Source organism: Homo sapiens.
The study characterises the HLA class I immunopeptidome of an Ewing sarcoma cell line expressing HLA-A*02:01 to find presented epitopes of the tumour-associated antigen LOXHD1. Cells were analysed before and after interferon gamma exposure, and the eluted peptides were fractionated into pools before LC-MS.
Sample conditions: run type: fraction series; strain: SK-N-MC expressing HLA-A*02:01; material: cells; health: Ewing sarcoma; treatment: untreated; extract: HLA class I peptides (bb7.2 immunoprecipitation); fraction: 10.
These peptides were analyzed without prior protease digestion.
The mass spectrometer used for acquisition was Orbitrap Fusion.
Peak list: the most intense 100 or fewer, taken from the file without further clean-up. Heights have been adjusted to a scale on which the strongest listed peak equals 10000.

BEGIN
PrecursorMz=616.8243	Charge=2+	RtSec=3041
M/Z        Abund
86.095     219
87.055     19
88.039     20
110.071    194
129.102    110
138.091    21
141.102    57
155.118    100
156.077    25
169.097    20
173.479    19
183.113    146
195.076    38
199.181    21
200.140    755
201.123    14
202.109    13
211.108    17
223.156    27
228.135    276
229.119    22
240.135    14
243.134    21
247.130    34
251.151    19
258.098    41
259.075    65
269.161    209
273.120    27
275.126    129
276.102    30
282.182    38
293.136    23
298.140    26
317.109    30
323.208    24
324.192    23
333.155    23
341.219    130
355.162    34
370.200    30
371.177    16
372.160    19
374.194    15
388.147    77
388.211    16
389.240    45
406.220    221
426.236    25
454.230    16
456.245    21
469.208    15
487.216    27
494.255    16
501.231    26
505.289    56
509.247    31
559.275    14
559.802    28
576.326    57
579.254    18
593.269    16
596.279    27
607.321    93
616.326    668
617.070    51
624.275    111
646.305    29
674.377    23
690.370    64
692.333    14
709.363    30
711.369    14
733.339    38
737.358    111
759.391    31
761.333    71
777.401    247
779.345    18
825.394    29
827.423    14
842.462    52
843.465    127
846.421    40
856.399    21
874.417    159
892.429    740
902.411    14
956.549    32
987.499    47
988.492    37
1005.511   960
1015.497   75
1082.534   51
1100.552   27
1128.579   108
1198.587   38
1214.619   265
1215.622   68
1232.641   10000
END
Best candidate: NLLDSNAVHHI [0.99]
Formula: C53H85N17O17; Monoisotopic mass: 1231.6309 Da; Bonds covered: 9 of 10; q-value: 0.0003; Taxon: Homo sapiens; Observed mass: 1231.634 Da
Peak identities: imm L/I = 86.10; a1+ = 87.06; imm D = 88.04; imm H = 110.07; a2+ = 200.14; b2-NH3+ = 211.11; b2+ = 228.14; y2-H2O+ = 251.15; y2+ = 269.16; internal SNA = 273.12; internal DSN = 317.11; b3-H2O+ = 323.21; b3-NH3+ = 324.19; b3+ = 341.22; internal VHH = 374.19; internal DSNA = 388.15; y3-H2O+ = 388.21; y3+ = 406.22; b4+ = 456.25; y9-H2O++ = 494.26; y4+ = 505.29; y10++ = 559.80; y5+ = 576.33; y6+ = 690.37; y7-H2O+ = 759.39; y7+ = 777.40; b8+ = 827.42; y8-H2O+ = 874.42; y8+ = 892.43; y9-H2O+ = 987.50; y9+ = 1005.51; parent+ = 1232.64